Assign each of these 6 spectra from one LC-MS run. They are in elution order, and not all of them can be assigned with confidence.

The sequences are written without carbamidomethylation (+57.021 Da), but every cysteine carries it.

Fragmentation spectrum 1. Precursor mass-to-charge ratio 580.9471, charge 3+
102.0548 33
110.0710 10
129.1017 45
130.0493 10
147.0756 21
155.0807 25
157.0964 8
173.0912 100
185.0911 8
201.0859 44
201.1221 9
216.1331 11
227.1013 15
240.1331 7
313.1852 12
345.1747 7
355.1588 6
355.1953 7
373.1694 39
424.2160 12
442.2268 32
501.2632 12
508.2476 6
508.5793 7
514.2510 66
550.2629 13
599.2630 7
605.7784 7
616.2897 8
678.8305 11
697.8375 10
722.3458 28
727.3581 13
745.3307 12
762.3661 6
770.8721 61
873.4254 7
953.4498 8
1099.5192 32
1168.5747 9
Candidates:
  ISSPPYSFEREWSR (very weak)
  Q[Deamidated]AITDMLTM[Oxidation]CKAAAAK (very weak)
Neutral mass: 1739.819 Da
Peak identities for the first candidate: 678.8305 y10(2+) | 727.3581 y11(2+) +P | 770.8721 y12(2+) +S | 201.1221 b2 +IS | 102.0548 imm(E)

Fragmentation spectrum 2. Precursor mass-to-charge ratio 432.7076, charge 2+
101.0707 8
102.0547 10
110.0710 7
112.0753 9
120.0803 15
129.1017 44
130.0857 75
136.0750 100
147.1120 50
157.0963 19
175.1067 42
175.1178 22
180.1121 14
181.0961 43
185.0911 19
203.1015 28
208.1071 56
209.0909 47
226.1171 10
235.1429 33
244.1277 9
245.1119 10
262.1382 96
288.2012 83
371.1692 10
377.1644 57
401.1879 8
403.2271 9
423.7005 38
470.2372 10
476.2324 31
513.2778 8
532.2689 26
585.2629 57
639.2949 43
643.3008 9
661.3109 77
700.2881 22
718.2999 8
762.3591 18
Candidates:
  QPYVDDK (very strong)
Calculated monoisotopic mass: 863.4025 Da
Explained intensity: 61%
Neutral mass: 863.401 Da
Peak identities: 147.1120 y1 +K | 262.1382 y2 +D | 377.1644 y3 +D | 476.2324 y4 +V | 639.2949 y5 +Y | 226.1171 b2 +QP | 718.2999 b6 | 129.1017 y1-H2O | 130.0857 y1-NH3 | 244.1277 y2-H2O | 245.1119 y2-NH3 | 208.1071 b2-H2O | 209.0909 b2-NH3 | 371.1692 b3-H2O | 470.2372 b4-H2O | 585.2629 b5-H2O | 700.2881 b6-H2O | 101.0707 a1 | 423.7005 precursor-H2O(2+) | 136.0750 imm(Y)

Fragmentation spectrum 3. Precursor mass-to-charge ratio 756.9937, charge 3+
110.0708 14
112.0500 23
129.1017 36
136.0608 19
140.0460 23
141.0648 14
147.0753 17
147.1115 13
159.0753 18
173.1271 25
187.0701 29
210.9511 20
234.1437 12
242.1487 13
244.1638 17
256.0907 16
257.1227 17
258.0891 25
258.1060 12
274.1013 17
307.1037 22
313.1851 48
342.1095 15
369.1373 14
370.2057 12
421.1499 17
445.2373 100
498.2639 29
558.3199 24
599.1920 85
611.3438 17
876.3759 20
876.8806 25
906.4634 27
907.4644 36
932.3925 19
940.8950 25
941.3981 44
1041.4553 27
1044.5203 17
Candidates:
  GESIESSEGEKEEQQEQESK picked at isotope +2 (weak)
  GESIESSEGEKEEQ[Deamidated]QEQESK picked at isotope +1 (very weak)
  GESIESSEGEKEEQQ[Deamidated]EQESK picked at isotope +1 (very weak)
  GESIESSEGEKEEQQEQ[Deamidated]ESK picked at isotope +1 (very weak)
The extra dalton could be deamidation or an isotope peak.
Neutral mass: 2267.959 Da (M+2 peak)
Peak identities for the first candidate: 147.1115 y1 +K | 234.1437 y2 +S | 876.3759 y15(2+) | 940.8950 y16(2+) +E | 187.0701 b2 +GE | 274.1013 b3 +S | 129.1017 y1-H2O | 256.0907 b3-H2O | 159.0753 a2 | 876.8806 y15(2+) iso1 | 941.3981 y16(2+) iso1

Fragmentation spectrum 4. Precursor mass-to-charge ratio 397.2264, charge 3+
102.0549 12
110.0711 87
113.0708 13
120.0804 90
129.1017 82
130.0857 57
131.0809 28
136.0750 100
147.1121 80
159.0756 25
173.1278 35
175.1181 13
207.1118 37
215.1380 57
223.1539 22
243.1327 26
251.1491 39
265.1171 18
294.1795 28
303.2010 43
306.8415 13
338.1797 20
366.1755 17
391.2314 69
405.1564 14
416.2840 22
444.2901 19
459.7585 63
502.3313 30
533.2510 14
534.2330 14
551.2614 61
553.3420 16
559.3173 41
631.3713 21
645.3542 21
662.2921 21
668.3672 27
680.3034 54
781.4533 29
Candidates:
  ASLHLDHLGVK (very strong)
Calculated monoisotopic mass: 1188.6615 Da
Explained intensity: 46%
Neutral mass: 1188.657 Da
Peak identities: 147.1121 y1 +K | 303.2010 y3 +GV | 416.2840 y4 +L | 553.3420 y5 +H | 668.3672 y6 +D | 781.4533 y7 +L | 391.2314 y7(2+) | 459.7585 y8(2+) +H | 306.8415 y8(3+) | 159.0756 b2 +AS | 129.1017 y1-H2O | 130.0857 y1-NH3 | 131.0809 a2 | 338.1797 int SLH | 366.1755 int HLD | 110.0711 imm(H)

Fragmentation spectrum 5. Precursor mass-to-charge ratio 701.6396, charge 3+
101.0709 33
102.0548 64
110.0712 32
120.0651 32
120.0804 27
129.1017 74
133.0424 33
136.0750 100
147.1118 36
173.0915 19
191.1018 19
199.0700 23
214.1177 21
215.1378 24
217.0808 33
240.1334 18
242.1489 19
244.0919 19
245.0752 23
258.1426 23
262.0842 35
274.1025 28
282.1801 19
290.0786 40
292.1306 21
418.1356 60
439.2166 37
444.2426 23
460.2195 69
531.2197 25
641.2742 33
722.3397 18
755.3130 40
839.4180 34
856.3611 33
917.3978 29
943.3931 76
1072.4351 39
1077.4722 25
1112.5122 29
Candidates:
  CEQIKEELESTNSDYEK picked at isotope +1 (strong)
Calculated monoisotopic mass: 2100.9157 Da
Explained intensity: 64%
Neutral mass: 2101.897 Da (M+1 peak)
Peak identities: 147.1118 y1 +K | 439.2166 y3 +YE | 641.2742 y5 +SD | 755.3130 y6 +N | 856.3611 y7 +T | 943.3931 y8 +S | 1072.4351 y9 +E | 290.0786 b2 +CE | 418.1356 b3 +Q | 531.2197 b4 +I | 917.3978 b7 +KEE | 129.1017 y1-H2O | 258.1426 y2-H2O | 133.0424 a1 | 262.0842 a2 | 199.0700 int ES-H2O | 217.0808 int ES | 242.1489 int QI | 101.0709 imm(Q) | 102.0548 imm(E) | 136.0750 imm(Y)

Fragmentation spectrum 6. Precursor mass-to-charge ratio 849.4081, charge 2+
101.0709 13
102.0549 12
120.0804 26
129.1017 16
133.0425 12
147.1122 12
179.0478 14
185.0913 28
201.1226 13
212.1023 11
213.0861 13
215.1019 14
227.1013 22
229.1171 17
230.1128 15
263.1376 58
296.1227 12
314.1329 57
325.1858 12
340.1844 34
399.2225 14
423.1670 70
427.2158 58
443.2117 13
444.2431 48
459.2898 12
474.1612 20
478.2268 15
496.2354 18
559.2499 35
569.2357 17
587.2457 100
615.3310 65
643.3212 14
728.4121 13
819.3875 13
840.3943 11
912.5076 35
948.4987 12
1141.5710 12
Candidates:
  QTEFNEGYIPELEK picked at isotope +1 (strong)
Calculated monoisotopic mass: 1695.7992 Da
Explained intensity: 22%
Neutral mass: 1696.802 Da (M+1 peak)
Peak identities: 147.1122 y1 +K | 615.3310 y5 | 728.4121 y6 +I | 948.4987 y8 +GY | 230.1128 b2 +QT | 129.1017 y1-H2O | 212.1023 b2-H2O | 213.0861 b2-NH3 | 101.0709 a1 | 840.3943 precursor-NH3(2+) | 102.0549 imm(E) | 120.0804 imm(F)

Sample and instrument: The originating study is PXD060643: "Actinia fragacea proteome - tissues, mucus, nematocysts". Taxonomy: Actinia fragacea. Conditions of this sample: extract: SDT buffer protein extract, trypsin digest. The peptides come from proteins digested with trypsin. The measurements used Q Exactive HF as the mass spectrometer and HCD for fragmentation.